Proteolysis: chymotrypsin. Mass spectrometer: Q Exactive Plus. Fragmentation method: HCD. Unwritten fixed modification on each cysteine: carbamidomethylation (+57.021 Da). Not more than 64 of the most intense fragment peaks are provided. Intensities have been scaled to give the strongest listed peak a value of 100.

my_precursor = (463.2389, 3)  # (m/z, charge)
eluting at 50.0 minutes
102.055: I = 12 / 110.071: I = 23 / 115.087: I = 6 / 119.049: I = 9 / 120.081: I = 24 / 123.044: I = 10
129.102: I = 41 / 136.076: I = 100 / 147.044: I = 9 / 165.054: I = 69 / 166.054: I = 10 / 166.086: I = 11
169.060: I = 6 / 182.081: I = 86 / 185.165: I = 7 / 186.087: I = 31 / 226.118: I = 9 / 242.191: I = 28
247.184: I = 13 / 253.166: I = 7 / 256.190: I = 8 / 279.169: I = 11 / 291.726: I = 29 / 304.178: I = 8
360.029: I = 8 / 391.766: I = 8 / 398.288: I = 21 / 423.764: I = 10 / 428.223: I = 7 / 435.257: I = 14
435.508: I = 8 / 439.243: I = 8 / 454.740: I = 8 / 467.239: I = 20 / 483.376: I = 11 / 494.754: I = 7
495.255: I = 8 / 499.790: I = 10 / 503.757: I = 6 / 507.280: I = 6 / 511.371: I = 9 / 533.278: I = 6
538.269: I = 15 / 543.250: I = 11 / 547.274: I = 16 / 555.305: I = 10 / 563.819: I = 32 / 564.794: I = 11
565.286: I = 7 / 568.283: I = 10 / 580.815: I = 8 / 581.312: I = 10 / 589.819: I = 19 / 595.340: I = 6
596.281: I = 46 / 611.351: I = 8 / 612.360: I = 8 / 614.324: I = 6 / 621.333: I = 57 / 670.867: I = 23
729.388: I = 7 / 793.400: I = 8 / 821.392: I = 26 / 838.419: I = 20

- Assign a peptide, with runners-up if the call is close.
  RFYEPQKGSIY - 99%

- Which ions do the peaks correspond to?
  102.055 is Imm-E | 120.081 is Imm-F | 136.076 is Imm-Y | 182.081 is y1+ | 304.178 is b2+ | 439.243 is a3+ | 467.239 is b3+ | 494.754 is b8-H2O++ | 495.255 is b8-H2O++ isotope | 503.757 is b8++ | 538.269 is b9-H2O++ | 547.274 is b9++ | 568.283 is a4+ | 596.281 is b4+ | 611.351 is int PQKGSI | 793.400 is a6+ | 821.392 is b6+